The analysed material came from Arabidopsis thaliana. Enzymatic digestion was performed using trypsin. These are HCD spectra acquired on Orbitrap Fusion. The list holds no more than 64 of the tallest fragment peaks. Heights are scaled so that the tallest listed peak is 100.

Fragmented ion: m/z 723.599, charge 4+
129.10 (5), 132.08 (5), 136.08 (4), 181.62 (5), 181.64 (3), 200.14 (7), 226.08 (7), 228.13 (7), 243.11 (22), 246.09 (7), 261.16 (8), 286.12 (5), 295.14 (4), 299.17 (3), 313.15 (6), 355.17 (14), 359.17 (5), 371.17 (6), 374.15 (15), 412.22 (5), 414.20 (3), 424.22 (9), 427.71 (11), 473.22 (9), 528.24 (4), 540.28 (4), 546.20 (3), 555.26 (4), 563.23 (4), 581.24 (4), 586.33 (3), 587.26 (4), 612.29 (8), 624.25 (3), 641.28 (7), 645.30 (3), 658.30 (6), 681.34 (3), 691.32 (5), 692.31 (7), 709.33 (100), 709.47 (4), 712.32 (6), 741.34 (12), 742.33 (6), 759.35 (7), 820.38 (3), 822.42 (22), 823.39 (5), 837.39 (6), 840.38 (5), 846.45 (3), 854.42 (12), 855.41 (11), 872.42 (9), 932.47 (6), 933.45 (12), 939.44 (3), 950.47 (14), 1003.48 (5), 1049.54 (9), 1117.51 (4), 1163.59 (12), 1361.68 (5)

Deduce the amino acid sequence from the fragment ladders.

In neutral form, the 4+ precursor at m/z 723.599 has a mass of 2890.367 Da.

Starting from water plus a proton (19.018), the y series reads from the C-terminus:
y2 261.16: +242.14 = a gap that may be E + L/I, or K + N (this step gives no order)
y3 424.22: +163.06 = Y
y4 555.26: +131.04 = M
y5 612.29: +57.03 = G
y6 709.33: +97.04 = P
y7 822.42: +113.09 = L/I
y8 950.47: +128.05 = Q
y9 1049.54: +99.07 = V
y10 1163.59: +114.05 = N
y12 1361.68: +198.09 = a gap that may be P + T (this step gives no order)
From the end of the y ladder to the whole peptide (MH+): 1529.69 = a gap of unknown composition

b-ion series, N-terminus onward, starting at 1.007 (a proton):
b2 243.11: +242.10 = a gap that may be N + Q (this step gives no order)
b3 374.15: +131.04 = M
b4 473.22: +99.07 = V
b5 587.26: +114.04 = N
b6 658.30: +71.04 = A
b7 759.35: +101.05 = T
b8 872.42: +113.07 = L/I
b9 1003.48: +131.06 = M
b10 1117.51: +114.03 = N

b 1117.51 plus y 1361.68 differs from the neutral mass plus two protons by 413.19 = a gap of unknown composition

Combined: [gap 242.10]MVNATLMN[gap 413.19][gap 198.09]NVQLPGMY[gap 242.14]. These steps give only the mass of each gap. I and L are not distinguished.

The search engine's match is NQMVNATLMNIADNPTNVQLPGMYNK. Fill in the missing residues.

The gap of 242.10 is NQ, calculated 242.102.
The gap of 413.19 is IADN, calculated 413.191.
The gap of 198.09 is PT, calculated 198.100.
The gap of 242.14 is NK, calculated 242.138.
Whole peptide: calculated 2890.378 Da, measured 2890.367.

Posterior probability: 99%
Annotated peaks: y1-H2O (129.10) | imm. Y (136.08) | internal NI-CO (200.14) | b2-NH3 (226.08) | internal NI (228.13) | b2 (243.11) | internal MN (246.09) | y2 (261.16) | internal PGM (286.12) | internal NPT-H2O (295.14) | internal NIA (299.17) | internal NPT (313.15) | y6++ (355.17) | internal QMV (359.17) | b3 (374.15) | internal PTNV (412.22) | internal NIAD (414.20) | y3 (424.22) | b4 (473.22) | internal PTNVQ (540.28) | y4 (555.26) | internal PGMYN (563.23) | b5 (587.26) | y5 (612.29) | b6 (658.30) | y12++ (681.34) | y6-NH3 (692.31) | y6 (709.33) | b7-H2O (741.34) | b7 (759.35) | y7 (822.42) | b8-H2O (854.42) | b8-NH3 (855.41) | b8 (872.42) | y8-NH3 (933.45) | y8 (950.47) | b9 (1003.48) | y9 (1049.54) | b10 (1117.51) | y10 (1163.59) | y12 (1361.68)